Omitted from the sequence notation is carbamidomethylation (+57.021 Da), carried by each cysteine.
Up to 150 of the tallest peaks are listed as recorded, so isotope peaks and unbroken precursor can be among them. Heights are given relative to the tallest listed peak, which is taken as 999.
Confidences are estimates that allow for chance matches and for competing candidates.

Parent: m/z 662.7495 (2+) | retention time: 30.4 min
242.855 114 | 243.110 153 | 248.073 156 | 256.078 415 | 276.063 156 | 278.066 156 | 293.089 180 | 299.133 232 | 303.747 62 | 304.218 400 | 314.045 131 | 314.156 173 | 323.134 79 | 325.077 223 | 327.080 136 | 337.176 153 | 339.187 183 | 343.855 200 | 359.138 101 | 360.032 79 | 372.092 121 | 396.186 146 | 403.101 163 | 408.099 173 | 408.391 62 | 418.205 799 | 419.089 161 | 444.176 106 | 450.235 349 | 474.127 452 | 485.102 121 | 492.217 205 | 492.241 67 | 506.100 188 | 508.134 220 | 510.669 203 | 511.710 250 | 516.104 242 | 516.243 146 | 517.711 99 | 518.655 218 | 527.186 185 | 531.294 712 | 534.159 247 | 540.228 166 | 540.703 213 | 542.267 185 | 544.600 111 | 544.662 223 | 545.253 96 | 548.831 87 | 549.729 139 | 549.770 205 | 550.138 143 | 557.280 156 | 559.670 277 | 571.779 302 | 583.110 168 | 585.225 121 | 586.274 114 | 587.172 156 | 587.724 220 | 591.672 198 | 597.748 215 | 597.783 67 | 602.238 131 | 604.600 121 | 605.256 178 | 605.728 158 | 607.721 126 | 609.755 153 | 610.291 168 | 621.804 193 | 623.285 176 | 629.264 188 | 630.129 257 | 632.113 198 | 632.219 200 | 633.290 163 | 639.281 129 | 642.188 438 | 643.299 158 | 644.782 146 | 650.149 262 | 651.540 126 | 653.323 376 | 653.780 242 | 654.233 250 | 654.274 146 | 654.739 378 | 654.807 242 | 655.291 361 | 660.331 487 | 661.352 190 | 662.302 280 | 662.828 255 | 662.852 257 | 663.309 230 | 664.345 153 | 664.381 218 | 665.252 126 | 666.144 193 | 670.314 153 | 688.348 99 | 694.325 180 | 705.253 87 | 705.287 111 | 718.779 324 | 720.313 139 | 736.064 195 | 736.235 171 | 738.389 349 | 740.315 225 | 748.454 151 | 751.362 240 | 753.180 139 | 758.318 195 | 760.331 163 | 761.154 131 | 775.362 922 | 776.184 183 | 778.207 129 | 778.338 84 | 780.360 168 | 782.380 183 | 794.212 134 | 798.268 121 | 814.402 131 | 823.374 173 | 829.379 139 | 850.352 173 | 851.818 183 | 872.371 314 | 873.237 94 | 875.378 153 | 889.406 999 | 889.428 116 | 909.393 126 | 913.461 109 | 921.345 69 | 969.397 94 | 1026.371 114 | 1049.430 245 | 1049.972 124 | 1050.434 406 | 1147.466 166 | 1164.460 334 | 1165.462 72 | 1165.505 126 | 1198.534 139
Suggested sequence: CDCNDEINER (confidence 0.99)
PTMs: only the fixed ones | Cleavages seen: 7 of 9 | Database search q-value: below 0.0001 | Protein match: Switch-activating protein 1 (sap1, P40847) | Location: 140-149 | Species: Schizosaccharomyces pombe | Neutral mass: 1323.484 Da
Ion assignments: [(418.21, "y3"), (531.29, "y4"), (660.33, "y5"), (775.36, "y6"), (889.41, "y7"), (1049.43, "y8"), (1164.46, "y9"), (276.06, "b2"), (550.14, "b4"), (794.21, "b6"), (643.30, "y5-NH3"), (758.32, "y6-NH3"), (872.37, "y7-NH3"), (776.18, "b6-H2O"), (248.07, "a2"), (408.10, "a3"), (654.23, "precursor-NH3++"), (654.74, "precursor-NH3++ isotope"), (1165.46, "y9 isotope")]

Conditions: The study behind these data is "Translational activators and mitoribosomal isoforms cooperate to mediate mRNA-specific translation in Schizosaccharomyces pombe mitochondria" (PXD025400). The sample originates from Schizosaccharomyces pombe 927. Conditions of this sample: material: mitochondria; extract: anti-cMyc immunoprecipitate. Proteins were proteolysed with trypsin. Source instrument: timsTOF Pro.